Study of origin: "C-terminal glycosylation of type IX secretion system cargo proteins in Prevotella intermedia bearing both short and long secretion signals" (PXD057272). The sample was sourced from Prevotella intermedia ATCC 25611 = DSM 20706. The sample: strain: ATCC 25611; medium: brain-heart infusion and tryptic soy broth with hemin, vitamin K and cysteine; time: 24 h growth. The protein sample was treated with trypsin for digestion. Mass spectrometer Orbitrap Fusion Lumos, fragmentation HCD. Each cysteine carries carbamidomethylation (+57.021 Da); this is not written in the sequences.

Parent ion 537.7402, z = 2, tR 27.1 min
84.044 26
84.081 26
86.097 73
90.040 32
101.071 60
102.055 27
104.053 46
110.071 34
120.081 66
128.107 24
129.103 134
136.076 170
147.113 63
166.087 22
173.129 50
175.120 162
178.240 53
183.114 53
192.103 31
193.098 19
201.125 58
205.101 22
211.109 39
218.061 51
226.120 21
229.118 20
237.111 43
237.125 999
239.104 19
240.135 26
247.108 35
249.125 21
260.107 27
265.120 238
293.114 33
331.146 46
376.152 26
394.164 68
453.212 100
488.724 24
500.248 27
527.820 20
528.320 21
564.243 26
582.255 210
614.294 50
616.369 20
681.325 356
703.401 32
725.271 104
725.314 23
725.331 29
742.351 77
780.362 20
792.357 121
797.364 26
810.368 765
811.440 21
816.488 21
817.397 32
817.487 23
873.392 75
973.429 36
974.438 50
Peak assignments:
84.044 → imm E-H2O
102.055 → imm E
136.076 → imm Y
175.120 → y1
201.125 → internal-EV-CO
211.109 → internal-EV-H2O
229.118 → internal-EV
237.125 → a2
247.108 → b2-H2O
265.120 → b2
293.114 → internal-YE
376.152 → b3-H2O
394.164 → b3
453.212 → y3
564.243 → y4-H2O
582.255 → y4
681.325 → y5
792.357 → y6-H2O
810.368 → y6
973.429 → y7
Proposed peptide: TYEVEYDR, probability 99%
Elemental formula: C47H67N11O18 | Monoisotopic mass: 1073.4666 Da | Error: -0.7 ppm | Intensity explained: 67% | Cleavages seen: 6 of 7 | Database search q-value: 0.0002 | Precursor neutral mass: 1073.466 Da